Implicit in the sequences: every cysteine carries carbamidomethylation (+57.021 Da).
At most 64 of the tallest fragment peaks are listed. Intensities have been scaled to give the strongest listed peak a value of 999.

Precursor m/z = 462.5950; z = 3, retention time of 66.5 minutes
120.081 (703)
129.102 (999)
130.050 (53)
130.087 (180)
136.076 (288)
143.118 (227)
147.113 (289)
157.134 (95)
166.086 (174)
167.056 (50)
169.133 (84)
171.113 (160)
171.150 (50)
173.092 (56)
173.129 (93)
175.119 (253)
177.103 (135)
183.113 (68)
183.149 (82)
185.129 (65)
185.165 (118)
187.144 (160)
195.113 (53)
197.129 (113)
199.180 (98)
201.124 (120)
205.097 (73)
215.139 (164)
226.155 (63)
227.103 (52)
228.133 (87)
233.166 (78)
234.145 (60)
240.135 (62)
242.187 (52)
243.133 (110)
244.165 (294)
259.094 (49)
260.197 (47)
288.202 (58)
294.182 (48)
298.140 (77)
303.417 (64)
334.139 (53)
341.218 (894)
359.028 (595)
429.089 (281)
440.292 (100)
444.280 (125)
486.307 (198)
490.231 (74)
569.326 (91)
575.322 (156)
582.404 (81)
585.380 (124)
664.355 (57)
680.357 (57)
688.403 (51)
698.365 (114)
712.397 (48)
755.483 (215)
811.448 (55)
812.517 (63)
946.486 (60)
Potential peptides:
* IKGFELEEVPPK, 0.99
Formula: C65H104N14O19
Precursor error: +2.1 ppm
Share of listed intensity explained: 46%
Bonds covered: 8 of 11
Order not fixed by the main ion series: I1-K2, G3-E5
Peak annotations: 147.113 y1+, 244.165 y2+, 341.218 y3+, 171.113 y3++, 440.292 y4+, 569.326 y5+, 698.365 y6+, 811.448 y7+, 242.187 b2+, 575.322 b5+, 688.403 b6+, 946.486 b8+, 129.102 y1-H2O+, 130.087 y1-NH3+, 226.155 y2-H2O+, 680.357 y6-H2O+, 294.182 int. VPP, 334.139 int. GFE, 120.081 imm. F

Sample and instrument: Enzymatic digestion was performed using trypsin. Precursors were fragmented using HCD.